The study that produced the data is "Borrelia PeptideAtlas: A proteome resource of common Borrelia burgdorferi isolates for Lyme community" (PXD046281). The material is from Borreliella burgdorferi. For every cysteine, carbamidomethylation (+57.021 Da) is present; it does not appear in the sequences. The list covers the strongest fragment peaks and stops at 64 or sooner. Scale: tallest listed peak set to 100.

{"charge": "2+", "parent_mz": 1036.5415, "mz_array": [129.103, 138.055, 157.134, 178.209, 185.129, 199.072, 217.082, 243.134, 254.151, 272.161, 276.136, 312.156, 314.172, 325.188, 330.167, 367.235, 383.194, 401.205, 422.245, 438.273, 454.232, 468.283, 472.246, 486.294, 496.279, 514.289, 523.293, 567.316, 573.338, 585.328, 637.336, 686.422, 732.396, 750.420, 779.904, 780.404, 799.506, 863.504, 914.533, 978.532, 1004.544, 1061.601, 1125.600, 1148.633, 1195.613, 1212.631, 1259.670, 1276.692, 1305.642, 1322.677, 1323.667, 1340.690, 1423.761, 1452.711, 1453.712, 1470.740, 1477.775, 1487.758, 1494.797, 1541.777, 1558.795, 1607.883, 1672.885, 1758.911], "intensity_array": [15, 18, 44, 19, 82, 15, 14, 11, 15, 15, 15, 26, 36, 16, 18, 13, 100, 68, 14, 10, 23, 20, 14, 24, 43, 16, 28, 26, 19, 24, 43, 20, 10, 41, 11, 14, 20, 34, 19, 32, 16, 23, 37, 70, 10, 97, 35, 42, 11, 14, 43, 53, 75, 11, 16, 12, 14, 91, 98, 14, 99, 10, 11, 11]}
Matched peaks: 422.245 (y3 +M(ox)KK), 523.293 (y4 +T), 637.336 (y5 +N), 750.420 (y6 +L), 863.504 (y7 +I), 978.532 (y8 +D), 1125.600 (y9 +F), 1212.631 (y10 +S), 1340.690 (y11 +Q), 1487.758 (y12 +F), 1558.795 (y13 +A), 779.904 (y13++), 1758.911 (y15 +SI), 185.129 (b2 +AL), 314.172 (b3 +E), 401.205 (b4 +S), 514.289 (b5 +I), 585.328 (b6 +A), 732.396 (b7 +F), 1322.677 (b12), 129.103 (y1-H2O), 573.338 (y5-CH4SO), 686.422 (y6-CH4SO), 799.506 (y7-CH4SO), 914.533 (y8-CH4SO), 1061.601 (y9-CH4SO), 1148.633 (y10-CH4SO), 1195.613 (y10-NH3), 1276.692 (y11-CH4SO), 1323.667 (y11-NH3), 1423.761 (y12-CH4SO), 1470.740 (y12-NH3), 1494.797 (y13-CH4SO), 1541.777 (y13-NH3), 1607.883 (y14-CH4SO), 383.194 (b4-H2O), 496.279 (b5-H2O), 567.316 (b6-H2O), 1305.642 (b12-NH3), 157.134 (a2), 486.294 (a5), 1004.544 (parent-CH4SO++), 199.072 (internal ES-H2O), 217.082 (internal ES), 243.134 (internal LE), 254.151 (internal SIA-H2O), 272.161 (internal SIA), 276.136 (internal FQ), 312.156 (internal LES-H2O), 330.167 (internal LES), 780.404 (y13++ iso1)
Ranking:
#1 ALESIAFQSFDILNTM(ox)KK 99%
Mass error: +1.2 ppm | Explained intensity: 89% | Backbone bonds with an ion: 14 of 17 | Stretches of unproven order: A1-L2, M16-K18